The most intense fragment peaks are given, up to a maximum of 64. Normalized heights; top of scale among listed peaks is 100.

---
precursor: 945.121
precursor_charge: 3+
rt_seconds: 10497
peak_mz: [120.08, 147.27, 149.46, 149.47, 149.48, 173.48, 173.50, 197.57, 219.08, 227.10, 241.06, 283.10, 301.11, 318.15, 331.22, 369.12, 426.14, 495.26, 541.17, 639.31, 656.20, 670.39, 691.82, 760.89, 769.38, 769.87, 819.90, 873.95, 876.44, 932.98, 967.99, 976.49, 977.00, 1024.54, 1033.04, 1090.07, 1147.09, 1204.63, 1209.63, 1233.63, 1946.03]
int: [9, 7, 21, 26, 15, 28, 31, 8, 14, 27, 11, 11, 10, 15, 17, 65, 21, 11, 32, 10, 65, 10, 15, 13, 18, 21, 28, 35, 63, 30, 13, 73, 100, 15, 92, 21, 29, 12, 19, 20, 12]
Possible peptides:
* C(pyrocam)PQGDDILSILTGVNYDVSNKDDRR [moderate, 75%]
* anything else [very low, 25%]
Observed mass: 2832.341 Da
Fragment matches: b2+ = 241.06 | int. QGD = 301.11 | y2+ = 331.22 | b3+ = 369.12 | b4+ = 426.14 | y8++ = 495.26 | b5+ = 541.17 | b6+ = 656.20 | y13++ = 769.38 | y14++ = 819.90 | y15++ = 876.44 | y16++ = 932.98 | y17-NH3++ = 967.99 | y17++ = 976.49 | y17++ isotope = 977.00 | y18-NH3++ = 1024.54 | y18++ = 1033.04 | y20++ = 1147.09 | y21++ = 1204.63

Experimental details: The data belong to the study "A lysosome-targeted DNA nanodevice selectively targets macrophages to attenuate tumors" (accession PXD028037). Taxon: Mus musculus. The digesting enzyme was trypsin. Instrument: Orbitrap Fusion Lumos (fragmentation by HCD).